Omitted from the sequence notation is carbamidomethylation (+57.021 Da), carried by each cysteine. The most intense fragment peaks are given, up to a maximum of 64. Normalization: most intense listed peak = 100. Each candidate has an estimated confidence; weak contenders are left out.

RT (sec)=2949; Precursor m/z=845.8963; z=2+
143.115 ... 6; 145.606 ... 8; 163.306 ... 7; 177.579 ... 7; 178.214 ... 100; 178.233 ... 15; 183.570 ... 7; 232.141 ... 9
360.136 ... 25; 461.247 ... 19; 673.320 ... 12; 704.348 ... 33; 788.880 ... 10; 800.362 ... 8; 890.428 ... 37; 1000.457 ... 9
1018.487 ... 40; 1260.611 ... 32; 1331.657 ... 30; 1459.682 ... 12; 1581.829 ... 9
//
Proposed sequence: CAQAK[GG]QWGWTQGR
Estimated probability: 99%
Formula: C72H107N25O21S
Calculated mass: 1689.7794 Da
Precursor error: -0.8 ppm
Explained intensity: 57%
Backbone bonds with an ion: 7 of 12
Stretches of unproven order: C1-Q3, G8-W9, T10-Q11, G12-R13
Assigned peaks:
232.141: y2 +GR
461.247: y4 +TQ
704.348: y6 +GW
890.428: y7 +W
1018.487: y8 +Q
1260.611: y9 +K[GG]
1331.657: y10 +A
360.136: b3 +CAQ
673.320: b5 +AK[GG]
1459.682: b11

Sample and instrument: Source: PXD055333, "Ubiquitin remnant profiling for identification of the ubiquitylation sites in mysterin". Organism: Homo sapiens. The sample: strain: HEK293T; material: cells; extract: K-ε-GG ubiquitin remnant peptide enrichment. Enzyme used for proteolysis: trypsin. Fragmentation: HCD; instrument: Orbitrap Fusion Lumos.